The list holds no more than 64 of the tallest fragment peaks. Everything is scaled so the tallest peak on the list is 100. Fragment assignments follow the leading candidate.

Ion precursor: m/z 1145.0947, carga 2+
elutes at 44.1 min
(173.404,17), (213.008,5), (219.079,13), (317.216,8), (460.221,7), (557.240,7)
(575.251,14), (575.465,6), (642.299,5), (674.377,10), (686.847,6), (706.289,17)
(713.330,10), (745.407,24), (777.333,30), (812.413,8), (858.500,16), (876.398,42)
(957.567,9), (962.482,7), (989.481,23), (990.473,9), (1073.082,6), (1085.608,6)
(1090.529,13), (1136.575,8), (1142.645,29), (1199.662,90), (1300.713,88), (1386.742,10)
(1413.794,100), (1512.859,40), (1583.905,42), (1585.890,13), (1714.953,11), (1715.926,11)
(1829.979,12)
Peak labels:
317.216 y3
674.377 y6
745.407 y7
858.500 y8
957.567 y9
1085.608 y10
1142.645 y11
1199.662 y12
1300.713 y13
1413.794 y14
1512.859 y15
1583.905 y16
1714.953 y17
1829.979 y18
219.079 b2
460.221 b4
575.251 b5
706.289 b6
777.333 b7
876.398 b8
989.481 b9
1090.529 b10
557.240 b5-H2O
713.330 b7-CH4SO
1136.575 precursor-NH3(2+)
Best hit: AM[Oxidation]LQDMAVLTGGQVIAEEVGLK
Certainty: 99%
Modified residues: oxidation on M2
Molecular formula: C98H169N25O33S2
Error: -0.3 ppm
Backbone bonds with an ion: 15 of 21
Protein: Chaperonin GroEL (groEL2, A0A0D8FX83)
Residues the ladder does not order: A1-M2, L3-Q4, E17-V19, G20-K22

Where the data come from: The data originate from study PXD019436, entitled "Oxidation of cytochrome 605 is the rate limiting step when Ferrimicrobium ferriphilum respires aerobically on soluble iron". Organism: Ferrimicrobium acidiphilum DSM 19497. Sample details: strain: DSM 19497; material: cells. Peptides were generated by digestion with trypsin. Acquisition: HCD on Orbitrap Fusion.